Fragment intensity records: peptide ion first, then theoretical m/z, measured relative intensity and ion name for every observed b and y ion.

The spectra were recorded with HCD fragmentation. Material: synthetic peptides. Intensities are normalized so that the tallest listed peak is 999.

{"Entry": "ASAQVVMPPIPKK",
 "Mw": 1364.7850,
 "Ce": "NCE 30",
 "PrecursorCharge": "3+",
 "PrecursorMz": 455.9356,
 "ms2": {"679.450": [999, "y6"], "372.261": [609, "y3"], "340.229": [519, "y6++"], "582.397": [390, "y5"], "457.241": [250, "b5"], "810.491": [210, "y7"], "556.309": [200, "b6"], "159.076": [160, "b2"], "147.113": [150, "y1"], "909.559": [140, "y8"], "358.172": [100, "b4"], "687.349": [80, "b7"], "1008.627": [70, "y9"], "291.702": [40, "y5++"], "405.749": [40, "y7++"], "485.345": [40, "y4"], "275.208": [30, "y2"], "230.114": [20, "b3"], "504.817": [20, "y9++"]}}

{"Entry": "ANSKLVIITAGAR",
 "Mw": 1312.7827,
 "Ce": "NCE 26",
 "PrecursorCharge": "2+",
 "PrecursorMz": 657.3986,
 "ms2": {"800.499": [999, "y8"], "913.583": [899, "y9"], "701.430": [699, "y7"], "588.346": [500, "y6"], "514.298": [400, "b5"], "564.859": [300, "y11++"], "613.367": [300, "b6"], "175.119": [200, "y1"], "401.214": [200, "b4"], "475.262": [200, "y5"], "521.343": [200, "y10++"], "726.451": [200, "b7"], "621.880": [100, "y12++"]}}

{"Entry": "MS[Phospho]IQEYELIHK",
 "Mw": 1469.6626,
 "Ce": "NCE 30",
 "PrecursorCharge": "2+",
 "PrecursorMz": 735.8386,
 "ms2": {"931.488": [999, "y7"], "284.172": [749, "y2"], "802.446": [749, "y6"], "1059.547": [669, "y8"], "639.382": [280, "y5"], "147.113": [270, "y1"], "397.256": [260, "y3"], "510.340": [250, "y4"], "530.277": [100, "y8++"], "299.046": [90, "b2"], "1172.631": [60, "y9"], "586.819": [50, "y9++"]}}

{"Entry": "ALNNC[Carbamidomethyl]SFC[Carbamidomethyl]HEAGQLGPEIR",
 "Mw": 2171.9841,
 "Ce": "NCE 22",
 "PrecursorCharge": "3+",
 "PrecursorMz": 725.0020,
 "ms2": {"994.939": [999, "y17++"], "571.320": [616, "y5"], "937.917": [488, "y16++"], "800.880": [430, "y14++"], "880.896": [360, "y15++"], "185.128": [279, "b2"], "801.843": [256, "b14++"], "745.301": [232, "b13++"], "869.484": [197, "y8"], "514.298": [174, "y4"], "683.830": [139, "y12++"], "299.171": [128, "b3"], "652.761": [116, "b11++"], "757.364": [116, "y13++"], "288.203": [93, "y2"], "940.521": [81, "y9"], "413.214": [70, "b4"], "573.245": [70, "b5"], "603.815": [70, "y11++"], "830.354": [70, "b15++"], "175.119": [58, "y1"], "807.345": [46, "b7"], "812.462": [46, "y7"], "943.401": [46, "b17++"], "435.246": [35, "y8++"], "681.272": [35, "b12++"], "1051.481": [35, "y18++"]}}

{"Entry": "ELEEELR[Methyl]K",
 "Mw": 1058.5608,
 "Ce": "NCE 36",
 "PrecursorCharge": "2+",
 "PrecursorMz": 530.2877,
 "ms2": {"817.441": [999, "y6"], "688.399": [739, "y5"], "559.356": [470, "y4"], "430.314": [400, "y3"], "243.134": [230, "b2"], "317.230": [130, "y2"], "409.224": [120, "y6++"], "465.766": [110, "y7++"], "147.113": [60, "y1"], "344.703": [60, "y5++"], "930.525": [50, "y7"], "372.177": [40, "b3"], "913.463": [30, "b7"], "280.182": [20, "y4++"], "501.219": [20, "b4"]}}